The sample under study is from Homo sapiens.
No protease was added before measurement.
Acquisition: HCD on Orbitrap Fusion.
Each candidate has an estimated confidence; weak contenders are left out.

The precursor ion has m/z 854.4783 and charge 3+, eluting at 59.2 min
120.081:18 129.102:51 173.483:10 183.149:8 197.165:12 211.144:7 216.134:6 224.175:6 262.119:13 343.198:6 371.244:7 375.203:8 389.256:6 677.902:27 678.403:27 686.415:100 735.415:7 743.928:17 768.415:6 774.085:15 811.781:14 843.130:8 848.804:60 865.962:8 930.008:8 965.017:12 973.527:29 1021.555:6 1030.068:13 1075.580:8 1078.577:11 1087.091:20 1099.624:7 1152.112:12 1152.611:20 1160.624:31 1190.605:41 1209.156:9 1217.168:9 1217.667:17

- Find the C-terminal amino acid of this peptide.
  Asparagine (N).

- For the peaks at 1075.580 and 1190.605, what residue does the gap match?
  Subtraction gives 115.025, which matches the residue mass of aspartate (D) (115.027).

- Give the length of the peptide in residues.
  The peptide has 21 residues.

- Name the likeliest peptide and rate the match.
  - KLFNLSKEDDVRQYVVRKPLN (prob. 0.99)

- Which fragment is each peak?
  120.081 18 immonium F
129.102 51 unknown
173.483 10 unknown
183.149 8 internal PL-28
197.165 12 unknown
211.144 7 internal PL
216.134 6 internal SK
224.175 6 b2-18
262.119 13 internal FN
343.198 6 y3
371.244 7 b3-18
375.203 8 internal LFN
389.256 6 b3
677.902 27 y11-17^2+
678.403 27 y11-17^2+ isotope
686.415 100 y11^2+
735.415 7 y12-17^2+
743.928 17 y12^2+
768.415 6 unknown
774.085 15 y19^3+
811.781 14 y20^3+
843.130 8 unknown
848.804 60 precursor-17^3+
865.962 8 y14^2+
930.008 8 y15^2+
965.017 12 y16-17^2+
973.527 29 y16^2+
1021.555 6 y17-17^2+
1030.068 13 y17^2+
1075.580 8 b9
1078.577 11 y18-17^2+
1087.091 20 y18^2+
1099.624 7 y9-17
1152.112 12 y19-17^2+
1152.611 20 y19-17^2+ isotope
1160.624 31 y19^2+
1190.605 41 b10
1209.156 9 unknown
1217.168 9 y20^2+
1217.667 17 y20^2+ isotope